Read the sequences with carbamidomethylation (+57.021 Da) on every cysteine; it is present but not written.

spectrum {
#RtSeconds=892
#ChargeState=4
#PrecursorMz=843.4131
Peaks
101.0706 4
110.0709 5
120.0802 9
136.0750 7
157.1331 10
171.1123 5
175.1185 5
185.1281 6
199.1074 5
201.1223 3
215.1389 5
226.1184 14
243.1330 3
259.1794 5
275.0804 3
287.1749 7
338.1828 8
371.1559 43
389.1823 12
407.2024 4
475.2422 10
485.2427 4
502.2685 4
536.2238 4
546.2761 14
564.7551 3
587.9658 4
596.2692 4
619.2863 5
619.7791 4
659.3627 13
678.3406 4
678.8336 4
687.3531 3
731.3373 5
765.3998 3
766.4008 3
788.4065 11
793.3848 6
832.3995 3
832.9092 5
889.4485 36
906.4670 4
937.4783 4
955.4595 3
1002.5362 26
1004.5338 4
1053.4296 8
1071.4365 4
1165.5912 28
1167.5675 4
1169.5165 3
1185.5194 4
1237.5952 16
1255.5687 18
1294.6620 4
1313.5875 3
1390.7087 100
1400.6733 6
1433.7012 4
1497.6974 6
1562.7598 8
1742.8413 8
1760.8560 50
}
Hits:
  LAQDDLHIM(+15.99)DSLELPTGDPQYLTELAHYR, firm, 99%
PTMs: oxidation on M9
Calculated mass: 3369.6187 Da
Precursor mass error: +1.4 ppm
Intensity explained: 80%
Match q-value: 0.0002
Measured neutral mass: 3369.623 Da
Annotation: 1390.71 y11, 1760.86 y15, 371.16 int(PTGD), 889.45 y7, 1165.59 y9, 1002.54 y8, 1255.57 b11, 546.28 y4, 226.12 int(PQ), 659.36 y5, 389.18 int(PQY), 788.41 y6, 157.13 a2, 475.24 y3, 1742.84 y15-H2O, 338.18 y2, 1562.76 y13, 136.08 Y immonium, 793.38 b7, 185.13 b2, 1497.70 b13, 199.11 int(PT), 110.07 H immonium, 215.14 int(LT), 619.29 b11-H2O^2, 175.12 y1, 171.11 int(PT-CO), 502.27 int(PQYL), 906.47 b8, 619.78 b11-NH3^2, 101.07 Q immonium, 937.48 y16^2, 596.27 int(PTGDPQ), 243.13 int(LE), 832.40 y14^2, 201.12 int(SL), 687.35 y11-NH3^2

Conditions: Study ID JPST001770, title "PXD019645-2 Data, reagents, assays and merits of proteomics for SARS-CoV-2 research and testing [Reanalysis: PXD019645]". For digestion, trypsin was used. MS used: Orbitrap Fusion Lumos.